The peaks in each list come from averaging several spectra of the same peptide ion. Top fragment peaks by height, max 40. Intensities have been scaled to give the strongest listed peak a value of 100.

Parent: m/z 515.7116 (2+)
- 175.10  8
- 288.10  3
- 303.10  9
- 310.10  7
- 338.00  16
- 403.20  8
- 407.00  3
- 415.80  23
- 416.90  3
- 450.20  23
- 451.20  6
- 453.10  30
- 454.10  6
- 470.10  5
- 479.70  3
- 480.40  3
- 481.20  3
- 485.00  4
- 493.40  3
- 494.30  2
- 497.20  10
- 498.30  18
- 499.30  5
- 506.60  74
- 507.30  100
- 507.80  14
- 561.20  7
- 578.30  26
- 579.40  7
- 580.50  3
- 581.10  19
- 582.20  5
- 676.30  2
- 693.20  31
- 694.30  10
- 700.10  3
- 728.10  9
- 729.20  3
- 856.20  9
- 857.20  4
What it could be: {"C(+39.99)GHDQFQR": 0.99}
Modifications: cyclised carbamidomethylation on C1; Calculated monoisotopic mass: 1029.4087 Da; Explained intensity: 64%; Backbone bonds with an ion: 6 of 7; Source protein: Uncharacterized protein YbeL (ybeL, P0AAT9); Position in protein: 148-155
Fragment matches:
175.10,y1
303.10,y2
310.10,a3
338.00,b3
415.80,y6^2
450.20,y3
451.20,y3 13C
453.10,b4
454.10,b4 13C
506.60,precursor-H2O^2
561.20,y4-NH3
578.30,y4
579.40,y4 13C
581.10,b5
582.20,b5 13C
676.30,y5-NH3
693.20,y5
694.30,y5 13C
728.10,b6
729.20,b6 13C
856.20,b7
857.20,b7 13C

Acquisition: Organism: Escherichia coli. The fragments were produced by CID. Fragment tolerance: 0.5 m/z.